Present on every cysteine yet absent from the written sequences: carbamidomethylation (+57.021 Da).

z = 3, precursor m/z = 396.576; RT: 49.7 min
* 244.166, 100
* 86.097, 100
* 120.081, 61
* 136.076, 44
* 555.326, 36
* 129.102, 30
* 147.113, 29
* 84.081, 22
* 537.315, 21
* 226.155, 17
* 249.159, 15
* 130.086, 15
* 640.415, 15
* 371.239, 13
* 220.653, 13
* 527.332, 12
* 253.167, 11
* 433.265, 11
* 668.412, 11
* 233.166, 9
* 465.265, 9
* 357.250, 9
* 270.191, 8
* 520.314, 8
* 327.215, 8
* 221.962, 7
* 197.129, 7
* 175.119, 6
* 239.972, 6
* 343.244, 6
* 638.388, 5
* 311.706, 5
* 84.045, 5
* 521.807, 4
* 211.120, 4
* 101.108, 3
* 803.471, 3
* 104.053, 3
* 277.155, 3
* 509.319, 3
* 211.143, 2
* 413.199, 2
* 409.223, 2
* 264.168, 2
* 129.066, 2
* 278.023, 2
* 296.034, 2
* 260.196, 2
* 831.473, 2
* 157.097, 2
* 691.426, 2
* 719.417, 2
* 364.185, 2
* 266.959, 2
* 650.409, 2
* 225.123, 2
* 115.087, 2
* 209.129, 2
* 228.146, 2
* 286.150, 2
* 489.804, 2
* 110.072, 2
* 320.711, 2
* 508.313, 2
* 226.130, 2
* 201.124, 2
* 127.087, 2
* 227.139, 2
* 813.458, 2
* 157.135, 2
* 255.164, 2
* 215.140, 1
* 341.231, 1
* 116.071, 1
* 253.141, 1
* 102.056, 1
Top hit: IRTPSLYIPK
Confidence in the match: 99%
Next best: -
Molecular formula: C56H94N14O14; Explained intensity: 71%; Neutral mass: 1186.706 Da
Assignments:
K-NH3 immonium 84.08
L/I immonium 86.10
K immonium 101.11
b2-NH3++ 127.09
y1-H2O 129.10
y1-NH3 130.09
Y immonium 136.08
y1 147.11
int SL 201.12
int IP 211.14
y2-H2O 226.16
y2-NH3 227.14
y2 244.17
int LY-CO 249.16
b2-NH3 253.17
b2 270.19
int LY 277.16
a3 343.24
y3 357.25
int SLY 364.19
b3 371.24
y4 520.31
a5 527.33
b5-H2O 537.32
b5 555.33
a6 640.42
b6 668.41
b7-H2O 813.46
b7 831.47

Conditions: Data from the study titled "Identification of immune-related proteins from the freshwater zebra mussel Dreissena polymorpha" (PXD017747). This one is from Dreissena polymorpha. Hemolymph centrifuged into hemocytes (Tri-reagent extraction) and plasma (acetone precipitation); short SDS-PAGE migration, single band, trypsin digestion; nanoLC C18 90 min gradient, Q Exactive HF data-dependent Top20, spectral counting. The digestion used trypsin. Measurements were performed with Q Exactive HF as the instrument.